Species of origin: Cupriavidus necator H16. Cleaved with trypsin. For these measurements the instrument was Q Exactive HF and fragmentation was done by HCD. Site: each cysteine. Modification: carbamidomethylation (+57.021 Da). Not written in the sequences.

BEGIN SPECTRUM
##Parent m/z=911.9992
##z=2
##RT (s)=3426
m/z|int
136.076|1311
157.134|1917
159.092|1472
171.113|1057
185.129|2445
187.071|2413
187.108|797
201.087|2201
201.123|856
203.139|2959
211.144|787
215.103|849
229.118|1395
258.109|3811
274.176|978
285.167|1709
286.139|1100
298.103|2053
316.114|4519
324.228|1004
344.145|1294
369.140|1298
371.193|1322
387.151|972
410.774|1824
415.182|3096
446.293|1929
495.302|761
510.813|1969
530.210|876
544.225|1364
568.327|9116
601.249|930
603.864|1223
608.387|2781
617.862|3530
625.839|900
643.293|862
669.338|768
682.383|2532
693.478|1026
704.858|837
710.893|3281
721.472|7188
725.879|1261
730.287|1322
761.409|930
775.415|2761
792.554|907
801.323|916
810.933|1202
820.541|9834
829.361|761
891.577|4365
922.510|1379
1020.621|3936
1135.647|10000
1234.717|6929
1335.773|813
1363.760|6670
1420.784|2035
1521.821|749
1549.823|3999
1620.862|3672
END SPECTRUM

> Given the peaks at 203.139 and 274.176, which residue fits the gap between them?
The gap comes to 71.037. The residue that fits is alanine (A), residue mass 71.037.

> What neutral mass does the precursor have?
The neutral mass is 1821.984 Da, from (m/z − 1.00728) × 2.

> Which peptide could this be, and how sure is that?
AGRPLLIVAEDVEGEALA [0.99]

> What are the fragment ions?
171.113,int(VA)
185.129,y(2)-H2O+
187.071,int(EG)
187.108,int(DV-CO)
201.087,int(AE)
201.123,int(VE-CO)
203.139,y(2)+
211.144,int(PL)
215.103,int(DV)
229.118,int(VE)
258.109,int(GEA)
274.176,y(3)+
285.167,b(3)+
286.139,int(VEG)
298.103,int(AED-H2O)
316.114,int(AED)
324.228,int(PLL)
344.145,int(EDV)
371.193,int(GEAL)
387.151,int(EGEA)
415.182,int(VAED)
446.293,b(9)++
495.302,b(5)+
510.813,b(10)++
568.327,b(11)++
608.387,b(6)+
617.862,b(12)++
682.383,b(13)++
693.478,a(7)+
710.893,b(14)++
721.472,b(7)+
775.415,b(15)++
810.933,b(16)++
820.541,b(8)+
891.577,b(9)+
1020.621,b(10)+
1135.647,b(11)+
1234.717,b(12)+
1363.760,b(13)+
1420.784,b(14)+
1521.821,a(15)+
1549.823,b(15)+
1620.862,b(16)+

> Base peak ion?
The identity of the m/z 1135.647 peak is b(11)+: the first 11 residues (AGRPLLIVAED), charge 1+.

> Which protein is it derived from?
Chaperonin GroEL (groEL, Q0KDR7), residues 243 to 260.